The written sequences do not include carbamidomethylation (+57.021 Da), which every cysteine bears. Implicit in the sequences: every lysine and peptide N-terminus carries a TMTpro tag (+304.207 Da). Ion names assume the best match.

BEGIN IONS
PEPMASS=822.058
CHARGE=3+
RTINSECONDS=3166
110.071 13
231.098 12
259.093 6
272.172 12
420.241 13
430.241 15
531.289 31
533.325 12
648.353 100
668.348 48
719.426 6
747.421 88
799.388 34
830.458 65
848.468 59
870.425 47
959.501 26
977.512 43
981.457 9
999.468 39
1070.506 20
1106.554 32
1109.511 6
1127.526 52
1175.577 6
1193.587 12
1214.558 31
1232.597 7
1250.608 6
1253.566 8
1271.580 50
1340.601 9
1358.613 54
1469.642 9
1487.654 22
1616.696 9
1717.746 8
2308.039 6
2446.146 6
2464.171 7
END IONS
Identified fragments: y2 +PR 272.17; y4 +GT 430.24; y5 +T 531.29; y6 +H 668.35; y7 +M 799.39; y8 +A 870.43; y9 +E 999.47; y10 +A 1070.51; y11 +G 1127.53; y12 +S 1214.56; y13 +G 1271.58; y14 +S 1358.61; y15 +E 1487.65; y16 +E 1616.70; y17 +T 1717.75; b1 +D 420.24; b2 +L 533.33; b3 +D 648.35; b4 +V 747.42; b5 +T 848.47; b6 +E 977.51; b7 +E 1106.55; b8 +S 1193.59; b9 +G 1250.61; y9-H2O 981.46; y11-H2O 1109.51; y13-H2O 1253.57; y14-H2O 1340.60; y15-H2O 1469.64; b5-H2O 830.46; b6-H2O 959.50; b8-H2O 1175.58; b9-H2O 1232.60; a4 719.43; p 2464.17; TE internal 231.10; EE internal 259.09; Imm-H 110.07
Best candidate: DLDVTEESGSGAEAMHTGTPR (very strong, 99%)
PTMs: only the fixed ones
Calculated mass: 2463.1508 Da
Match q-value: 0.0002
Stretches of unproven order: G18-T19, P20-R21

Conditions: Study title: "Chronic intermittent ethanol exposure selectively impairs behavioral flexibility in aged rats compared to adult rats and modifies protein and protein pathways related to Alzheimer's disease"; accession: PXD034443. Species: Rattus norvegicus. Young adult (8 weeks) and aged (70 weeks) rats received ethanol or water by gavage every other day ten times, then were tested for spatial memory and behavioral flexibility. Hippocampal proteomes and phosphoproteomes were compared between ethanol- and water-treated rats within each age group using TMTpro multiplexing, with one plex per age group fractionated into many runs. Conditions of this sample: material: hippocampus; time: young adult (8 weeks old at start); tmt mix: ethanol gavage and water gavage rats; fraction: 3. Digested with trypsin. Source instrument: Q Exactive HF.